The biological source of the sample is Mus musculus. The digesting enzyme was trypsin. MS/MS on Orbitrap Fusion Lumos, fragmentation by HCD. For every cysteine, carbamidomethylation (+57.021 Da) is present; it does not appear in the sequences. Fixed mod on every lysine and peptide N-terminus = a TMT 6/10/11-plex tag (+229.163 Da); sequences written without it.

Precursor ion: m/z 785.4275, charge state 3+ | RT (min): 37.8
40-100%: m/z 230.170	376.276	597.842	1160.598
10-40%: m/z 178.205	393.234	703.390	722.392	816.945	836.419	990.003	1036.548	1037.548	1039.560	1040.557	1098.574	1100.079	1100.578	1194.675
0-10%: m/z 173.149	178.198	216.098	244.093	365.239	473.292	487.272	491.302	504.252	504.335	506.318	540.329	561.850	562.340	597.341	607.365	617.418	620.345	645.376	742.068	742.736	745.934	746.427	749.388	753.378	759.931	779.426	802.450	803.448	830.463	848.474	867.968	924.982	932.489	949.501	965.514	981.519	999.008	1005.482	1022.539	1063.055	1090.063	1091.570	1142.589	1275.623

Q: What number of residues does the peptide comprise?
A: 14 residues long.

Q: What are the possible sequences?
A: YLTDKDPNLSEEDK - 99%

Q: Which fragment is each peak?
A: b6²⁺ at 597.842, y8 at 1160.598, tag ion at 230.170, y1 at 376.276, b4 at 722.392, y5 at 836.419, y10²⁺ at 816.945, b6 at 1194.675, b8²⁺ at 703.390, b1 at 393.234, b13²⁺ at 990.003, y3 at 620.345, b2 at 506.318, y4 at 749.388, y2 at 491.302, y6 at 949.501, y12²⁺ at 924.982, y2-H2O at 473.292, y13²⁺ at 981.519, b10²⁺ at 803.448, b9²⁺ at 759.931, a1 at 365.239, b12²⁺ at 932.489, y8-H2O at 1142.589, b3 at 607.365, parent-H2O³⁺ at 779.426, y9 at 1275.623, b5²⁺ at 540.329, b11²⁺ at 867.968

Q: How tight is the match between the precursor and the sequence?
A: The theoretical value, m/z 785.4280, yields a relative error of -0.6 ppm.

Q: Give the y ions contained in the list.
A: y1, y2, y3, y4, y5, y6, y8, y9, y10, y12 and y13.

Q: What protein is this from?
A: Transport and Golgi organization protein 1 homolog (Mia3, Q8BI84), residues 353 to 366.

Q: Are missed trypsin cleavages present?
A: The chain stayed uncut after K5, which makes 1.